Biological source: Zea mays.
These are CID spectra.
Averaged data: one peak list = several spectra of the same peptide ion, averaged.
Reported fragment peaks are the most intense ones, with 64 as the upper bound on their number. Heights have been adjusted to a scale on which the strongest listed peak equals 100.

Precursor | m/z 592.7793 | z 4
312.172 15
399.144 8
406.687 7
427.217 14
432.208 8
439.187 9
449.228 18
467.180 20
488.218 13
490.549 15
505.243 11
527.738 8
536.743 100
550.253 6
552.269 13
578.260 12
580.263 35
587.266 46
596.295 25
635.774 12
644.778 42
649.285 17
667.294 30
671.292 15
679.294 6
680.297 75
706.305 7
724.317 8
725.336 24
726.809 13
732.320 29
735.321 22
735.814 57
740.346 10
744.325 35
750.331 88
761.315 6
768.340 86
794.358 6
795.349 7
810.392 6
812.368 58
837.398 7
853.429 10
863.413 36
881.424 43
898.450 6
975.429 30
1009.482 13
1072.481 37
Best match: AEEHLSTLQADTPYSEFHHR
Match probability: 0.99
PTMs: none; Theoretical neutral mass: 2367.0880 Da; Matched intensity: 89%; Stretches of unproven order: A1-H4, H19-R20
Assigned peaks: {"y8++": 536.743, "b7-H2O": 750.331, "b7": 768.340, "y11++": 680.297, "y6": 812.368, "y12-NH3++": 735.814, "y9++": 587.266, "b8": 881.424, "y10++": 644.778, "y8": 1072.481, "b8-H2O": 863.413, "b5": 580.263, "y12++": 744.325, "b6": 667.294, "y7": 975.429, "y4": 596.295, "y5": 725.336, "y12-H2O++": 735.321, "b4": 467.180, "y3": 449.228, "b6-H2O": 649.285, "y2": 312.172, "y11-H2O++": 671.292, "b9": 1009.482, "a5": 552.269, "y7++": 488.218, "y10-H2O++": 635.774, "y9-H2O++": 578.260, "b9++": 505.243, "a8": 853.429, "a7": 740.346, "a4": 439.187, "y3-NH3": 432.208, "y8-H2O++": 527.738, "y6++": 406.687, "int PYSEFH": 761.315, "y6-H2O": 794.358}